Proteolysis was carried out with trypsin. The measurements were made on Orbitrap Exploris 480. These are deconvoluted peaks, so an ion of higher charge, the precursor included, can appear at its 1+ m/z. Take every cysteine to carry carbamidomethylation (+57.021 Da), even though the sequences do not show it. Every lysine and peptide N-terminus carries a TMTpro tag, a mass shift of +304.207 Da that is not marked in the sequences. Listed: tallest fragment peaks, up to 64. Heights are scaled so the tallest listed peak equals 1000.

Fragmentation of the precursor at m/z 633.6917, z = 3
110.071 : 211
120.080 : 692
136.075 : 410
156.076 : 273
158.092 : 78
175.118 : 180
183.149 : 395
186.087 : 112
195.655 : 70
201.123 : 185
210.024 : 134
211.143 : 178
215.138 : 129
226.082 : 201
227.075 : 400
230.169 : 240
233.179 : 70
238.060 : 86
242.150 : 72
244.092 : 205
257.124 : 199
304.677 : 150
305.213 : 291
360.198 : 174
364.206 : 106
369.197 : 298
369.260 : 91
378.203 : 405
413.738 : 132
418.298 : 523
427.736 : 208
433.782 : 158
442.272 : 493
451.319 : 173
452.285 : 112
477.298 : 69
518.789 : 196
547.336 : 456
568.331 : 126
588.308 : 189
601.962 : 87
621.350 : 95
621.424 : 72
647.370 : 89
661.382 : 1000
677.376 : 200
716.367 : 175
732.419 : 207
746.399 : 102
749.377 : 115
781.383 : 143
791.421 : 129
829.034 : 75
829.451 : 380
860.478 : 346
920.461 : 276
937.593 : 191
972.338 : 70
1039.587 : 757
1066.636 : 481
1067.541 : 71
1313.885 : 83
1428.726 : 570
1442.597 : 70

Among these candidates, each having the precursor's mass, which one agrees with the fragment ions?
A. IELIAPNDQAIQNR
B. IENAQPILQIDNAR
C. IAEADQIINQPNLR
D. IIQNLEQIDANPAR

B

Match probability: 0.99
Interpreted peaks: y1-NH3 (158.092), y1 (175.118), tag ion (305.213), y3 (360.198), b1 (418.298), int QPIL (452.285), b2 (547.336), y5 (588.308), b3 (661.382), y6 (716.367), b4 (732.419), y7 (829.451), b5 (860.478), y9 (1039.587)